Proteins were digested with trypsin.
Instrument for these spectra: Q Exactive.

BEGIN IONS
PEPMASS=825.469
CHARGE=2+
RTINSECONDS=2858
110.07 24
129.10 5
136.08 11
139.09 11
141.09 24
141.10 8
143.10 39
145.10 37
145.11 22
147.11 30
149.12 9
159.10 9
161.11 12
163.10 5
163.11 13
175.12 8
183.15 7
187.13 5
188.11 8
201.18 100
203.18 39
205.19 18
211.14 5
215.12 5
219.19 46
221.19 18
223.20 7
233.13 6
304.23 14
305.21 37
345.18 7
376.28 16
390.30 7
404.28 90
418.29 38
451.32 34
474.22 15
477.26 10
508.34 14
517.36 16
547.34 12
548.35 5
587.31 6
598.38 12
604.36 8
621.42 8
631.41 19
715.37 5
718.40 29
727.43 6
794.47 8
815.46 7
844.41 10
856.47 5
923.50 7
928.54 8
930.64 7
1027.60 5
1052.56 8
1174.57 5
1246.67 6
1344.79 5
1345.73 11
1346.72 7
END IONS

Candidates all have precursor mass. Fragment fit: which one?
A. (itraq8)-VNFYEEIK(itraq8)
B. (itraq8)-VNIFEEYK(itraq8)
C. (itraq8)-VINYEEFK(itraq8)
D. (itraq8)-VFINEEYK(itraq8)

(itraq8)-VINYEEFK(itraq8), choice C.

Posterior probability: 99%
Interpreted peaks:
136.08  Y immonium
305.21  tag ion
376.28  a1
404.28  b1
451.32  y1
517.36  b2
598.38  y2
631.41  b3
727.43  y3
794.47  b4
856.47  y4
923.50  b5
1052.56  b6
1246.67  y7
Probable second peptide in the scan: (itraq8)-LEGNPIVLGK(itraq8)/2 at m/z 824.51, with y2 508.34, b2 547.34, b3 604.36, y3 621.42, b4 718.40, b5 815.46, b6 928.54, b7 1027.60